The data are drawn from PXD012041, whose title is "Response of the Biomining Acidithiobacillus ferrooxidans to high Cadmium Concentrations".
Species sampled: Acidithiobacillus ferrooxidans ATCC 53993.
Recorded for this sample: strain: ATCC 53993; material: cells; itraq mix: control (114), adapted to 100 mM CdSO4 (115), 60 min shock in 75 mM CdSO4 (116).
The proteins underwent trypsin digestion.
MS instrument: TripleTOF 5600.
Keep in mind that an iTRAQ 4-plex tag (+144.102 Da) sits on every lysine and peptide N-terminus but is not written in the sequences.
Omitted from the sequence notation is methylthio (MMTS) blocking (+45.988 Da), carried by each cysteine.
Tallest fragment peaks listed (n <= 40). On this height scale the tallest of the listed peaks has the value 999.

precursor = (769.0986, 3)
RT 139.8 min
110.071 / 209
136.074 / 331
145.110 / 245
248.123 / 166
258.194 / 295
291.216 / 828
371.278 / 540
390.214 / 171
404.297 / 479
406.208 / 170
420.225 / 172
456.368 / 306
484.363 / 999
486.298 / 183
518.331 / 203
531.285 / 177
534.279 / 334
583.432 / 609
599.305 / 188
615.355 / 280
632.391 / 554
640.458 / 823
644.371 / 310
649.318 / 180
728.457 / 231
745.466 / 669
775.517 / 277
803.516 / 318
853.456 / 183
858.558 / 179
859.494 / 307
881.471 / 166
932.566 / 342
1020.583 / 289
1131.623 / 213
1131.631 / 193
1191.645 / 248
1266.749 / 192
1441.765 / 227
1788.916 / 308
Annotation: 291.216 y1 +K | 404.297 y2 +I | 632.391 y4 +NN | 745.466 y5 +L | 858.558 y6 +I | 615.355 y9^2 +DQQ | 258.194 b1 +L | 371.278 b2 +L | 484.363 b3 +L | 583.432 b4 +V | 640.458 b5 +G | 803.516 b6 +Y | 932.566 b7 +E | 1191.645 b10 +SGD | 456.368 a3 | 775.517 a6 | 136.074 immonium Y | 145.110 tag ion
Ranking: {"LLLVGYESGDQQILNNIK": "99%"}
Formula: C98[13C]6H173N25[15N]2O31
Calculated monoisotopic mass: 2304.2933 Da
Error: -8.4 ppm
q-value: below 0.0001
Measured neutral mass: 2304.274 Da
Stretches of unproven order: S8-G9